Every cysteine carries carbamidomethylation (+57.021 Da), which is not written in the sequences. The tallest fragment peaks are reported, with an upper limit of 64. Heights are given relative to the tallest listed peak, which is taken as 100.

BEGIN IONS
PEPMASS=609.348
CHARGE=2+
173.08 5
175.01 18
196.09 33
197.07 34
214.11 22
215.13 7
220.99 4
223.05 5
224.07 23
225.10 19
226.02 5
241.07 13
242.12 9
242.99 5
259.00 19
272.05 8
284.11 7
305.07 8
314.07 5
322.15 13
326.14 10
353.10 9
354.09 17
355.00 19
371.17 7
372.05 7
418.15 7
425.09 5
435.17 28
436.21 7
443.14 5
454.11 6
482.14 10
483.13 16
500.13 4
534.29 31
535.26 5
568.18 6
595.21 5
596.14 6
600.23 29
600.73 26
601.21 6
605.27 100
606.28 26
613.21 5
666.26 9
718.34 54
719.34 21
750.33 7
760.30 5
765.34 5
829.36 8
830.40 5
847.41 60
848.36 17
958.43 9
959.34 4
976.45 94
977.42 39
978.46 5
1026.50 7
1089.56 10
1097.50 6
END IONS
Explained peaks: 175.01: y1 +R | 322.15: y2 +F | 435.17: y3 +I | 534.29: y4 +V | 605.27: y5 +A | 718.34: y6 +I | 847.41: y7 +E | 976.45: y8 +E | 1089.56: y9 +L | 371.17: b3 +QLE | 500.13: b4 +E | 613.21: b5 +I | 305.07: y2-NH3 | 418.15: y3-NH3 | 829.36: y7-H2O | 958.43: y8-H2O | 224.07: b2-H2O | 353.10: b3-H2O | 354.09: b3-NH3 | 482.14: b4-H2O | 483.13: b4-NH3 | 595.21: b5-H2O | 596.14: b5-NH3 | 666.26: b6-H2O | 765.34: b7-H2O | 1026.50: b9-NH3 | 214.11: a2 | 600.23: prec-H2O++ | 436.21: y3 isotope | 535.26: y4 isotope | 606.28: y5 isotope | 719.34: y6 isotope | 848.36: y7 isotope | 977.42: y8 isotope
Top hit: QLEEIAVIFR (99%)
Modifications: none
Chemical formula: C56H92N14O16
Intensity explained: 71%
Cleavages seen: 9 of 9
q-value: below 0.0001
Precursor neutral mass: 1216.681 Da
Order not shown by the fragments: none

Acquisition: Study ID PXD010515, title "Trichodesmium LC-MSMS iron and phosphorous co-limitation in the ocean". The origin of the sample is Trichodesmium erythraeum IMS101. Experimental condition: strain: IMS101. Digestion protease: trypsin. Spectrometer: Orbitrap Fusion. Expect fragment mass errors of up to 0.5 m/z.